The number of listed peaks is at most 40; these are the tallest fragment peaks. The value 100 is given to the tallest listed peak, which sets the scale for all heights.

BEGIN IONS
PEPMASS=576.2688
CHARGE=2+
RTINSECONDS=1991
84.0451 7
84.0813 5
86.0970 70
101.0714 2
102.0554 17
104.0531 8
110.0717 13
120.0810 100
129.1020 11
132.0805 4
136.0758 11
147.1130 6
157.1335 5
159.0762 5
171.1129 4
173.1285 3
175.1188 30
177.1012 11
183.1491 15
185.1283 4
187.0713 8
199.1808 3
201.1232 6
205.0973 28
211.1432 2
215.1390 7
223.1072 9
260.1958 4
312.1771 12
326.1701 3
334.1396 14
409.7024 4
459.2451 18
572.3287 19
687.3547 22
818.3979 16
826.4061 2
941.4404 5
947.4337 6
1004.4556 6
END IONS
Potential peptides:
1. FGEMDIFHR	0.99
PTMs: none | Chemical formula: C52H74N14O14S | Precursor mass error: +0.1 ppm
Fragment annotation:
m/z 84.0451: imm. E-H2O
m/z 86.0970: imm. L/I
m/z 102.0554: imm. E
m/z 104.0531: imm. M
m/z 110.0717: imm. H
m/z 120.0810: imm. F
m/z 159.0762: internal GE-CO
m/z 175.1188: y_1
m/z 177.1012: a_2
m/z 187.0713: internal GE
m/z 205.0973: b_2
m/z 312.1771: y_2
m/z 334.1396: b_3
m/z 409.7024: y_6^2
m/z 459.2451: y_3
m/z 572.3287: y_4
m/z 687.3547: y_5
m/z 818.3979: y_6
m/z 947.4337: y_7
m/z 1004.4556: y_8

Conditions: The digestion used trypsin. MS/MS acquired on Q Exactive.